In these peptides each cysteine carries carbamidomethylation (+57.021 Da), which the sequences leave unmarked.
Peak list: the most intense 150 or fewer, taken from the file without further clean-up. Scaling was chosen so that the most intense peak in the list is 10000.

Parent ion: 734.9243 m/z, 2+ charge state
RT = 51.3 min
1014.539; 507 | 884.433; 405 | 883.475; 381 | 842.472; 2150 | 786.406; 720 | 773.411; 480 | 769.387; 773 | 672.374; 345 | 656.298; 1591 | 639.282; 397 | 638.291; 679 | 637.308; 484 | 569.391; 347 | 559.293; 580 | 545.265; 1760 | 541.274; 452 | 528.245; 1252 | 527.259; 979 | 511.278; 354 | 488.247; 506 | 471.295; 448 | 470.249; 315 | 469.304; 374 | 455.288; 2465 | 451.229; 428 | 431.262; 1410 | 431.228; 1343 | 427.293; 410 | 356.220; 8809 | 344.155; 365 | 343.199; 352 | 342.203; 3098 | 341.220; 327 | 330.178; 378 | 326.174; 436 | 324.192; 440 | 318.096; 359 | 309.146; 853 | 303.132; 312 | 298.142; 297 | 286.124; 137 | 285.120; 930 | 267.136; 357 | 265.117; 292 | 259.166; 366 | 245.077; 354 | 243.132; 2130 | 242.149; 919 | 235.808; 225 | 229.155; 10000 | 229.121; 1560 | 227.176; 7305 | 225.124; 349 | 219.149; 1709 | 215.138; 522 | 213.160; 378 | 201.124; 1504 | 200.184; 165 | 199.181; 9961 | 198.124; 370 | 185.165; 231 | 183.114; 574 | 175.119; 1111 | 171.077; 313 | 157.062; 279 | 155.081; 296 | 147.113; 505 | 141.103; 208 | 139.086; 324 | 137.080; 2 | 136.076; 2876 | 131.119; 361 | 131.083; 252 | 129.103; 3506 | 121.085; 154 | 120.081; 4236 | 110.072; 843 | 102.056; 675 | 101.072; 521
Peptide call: IIEVLQGGTSKNPL
Assignment confidence: 0.99
Modifications: none
Elemental formula: C65H113N17O21
Error: +3.0 ppm
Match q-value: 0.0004
Protein match: UDP-2,3-diacetamido-2,3-dideoxy-D-glucuronate 2-epimerase (wbpI, A0A0B7H0F6)
Protein positions: 351-364
Precursor neutral mass: 1467.834 Da
Marked peaks: 229.155 y2, 343.199 y3, 471.295 y4, 773.411 y8, 227.176 b2, 356.220 b3, 455.288 b4, 326.174 y3-NH3, 199.181 a2, 427.293 a4, 185.165 VL-CO internal, 201.124 EV-CO internal, 213.160 VL internal, 215.138 IE-CO internal, 225.124 IE-H2O internal, 229.121 EV internal, 242.149 LQ internal, 243.132 IE internal, 303.132 GGTS internal, 324.192 IEV-H2O internal, 330.178 SKN internal, 341.220 VLQ internal, 342.203 IEV internal, 344.155 QGGT internal, 431.228 TSKN internal, 101.072 imm(Q), 102.056 imm(E), 200.184 a2 M+1

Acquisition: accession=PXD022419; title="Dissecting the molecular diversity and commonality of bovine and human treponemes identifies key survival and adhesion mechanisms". The sample: material: cell pellet. Digestion: trypsin. Mass spectrometer used: Q Exactive.